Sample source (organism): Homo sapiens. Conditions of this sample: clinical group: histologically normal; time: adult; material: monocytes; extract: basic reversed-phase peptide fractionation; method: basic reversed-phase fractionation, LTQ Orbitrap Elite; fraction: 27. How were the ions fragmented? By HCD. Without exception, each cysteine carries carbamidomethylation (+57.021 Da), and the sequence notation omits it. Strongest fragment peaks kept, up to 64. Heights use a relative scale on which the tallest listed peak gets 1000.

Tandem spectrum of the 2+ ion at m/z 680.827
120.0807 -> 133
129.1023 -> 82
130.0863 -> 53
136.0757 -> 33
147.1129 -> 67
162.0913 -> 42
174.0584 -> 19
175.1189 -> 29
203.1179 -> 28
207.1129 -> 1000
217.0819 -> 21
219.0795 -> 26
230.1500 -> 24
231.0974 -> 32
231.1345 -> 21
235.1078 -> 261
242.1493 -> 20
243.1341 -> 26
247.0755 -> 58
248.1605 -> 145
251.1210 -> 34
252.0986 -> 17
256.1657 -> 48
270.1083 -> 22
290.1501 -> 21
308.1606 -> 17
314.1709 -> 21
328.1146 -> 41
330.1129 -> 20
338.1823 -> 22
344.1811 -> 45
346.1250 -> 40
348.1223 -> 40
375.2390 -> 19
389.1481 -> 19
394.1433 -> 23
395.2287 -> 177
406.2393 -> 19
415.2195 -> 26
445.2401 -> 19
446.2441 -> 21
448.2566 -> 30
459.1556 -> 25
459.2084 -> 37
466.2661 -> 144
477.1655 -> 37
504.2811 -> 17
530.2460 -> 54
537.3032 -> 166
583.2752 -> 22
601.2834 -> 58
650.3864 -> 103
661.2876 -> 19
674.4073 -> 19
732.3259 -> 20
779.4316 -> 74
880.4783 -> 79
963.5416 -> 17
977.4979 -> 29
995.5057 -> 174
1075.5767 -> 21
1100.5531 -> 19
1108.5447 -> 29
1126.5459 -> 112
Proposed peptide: SFMN[Deamidated]TELAAFTK (almost certain, 99%)
Molecular formula: C61H93N13O20S
Theoretical neutral mass: 1359.6381 Da
Intensity explained: 84%
Species: Homo sapiens
Residues whose order the peaks leave open: S1-F2
What each peak is:
y1 +K	147.1129
y2 +T	248.1605
y3 +F	395.2287
y4 +A	466.2661
y5 +A	537.3032
y6 +L	650.3864
y7 +E	779.4316
y8 +T	880.4783
y9 +N[Deamidated]	995.5057
y10 +M	1126.5459
b2 +SF	235.1078
y1-H2O	129.1023
y1-NH3	130.0863
y2-H2O	230.1500
y2-NH3	231.1345
y4-H2O	448.2566
y9-H2O	977.4979
y10-H2O	1108.5447
a2	207.1129
internal N[Deamidated]T	217.0819
internal MN[Deamidated]-CO	219.0795
internal TE	231.0974
internal EL	243.1341
internal MN[Deamidated]	247.0755
internal LAA	256.1657
internal AAF	290.1501
internal ELA	314.1709
internal N[Deamidated]TE-H2O	328.1146
internal MN[Deamidated]T-H2O	330.1129
internal TEL	344.1811
internal N[Deamidated]TE	346.1250
internal MN[Deamidated]T	348.1223
internal FMN[Deamidated]	394.1433
internal TELA	415.2195
internal N[Deamidated]TEL	459.2084
internal MN[Deamidated]TE	477.1655
immonium F	120.0807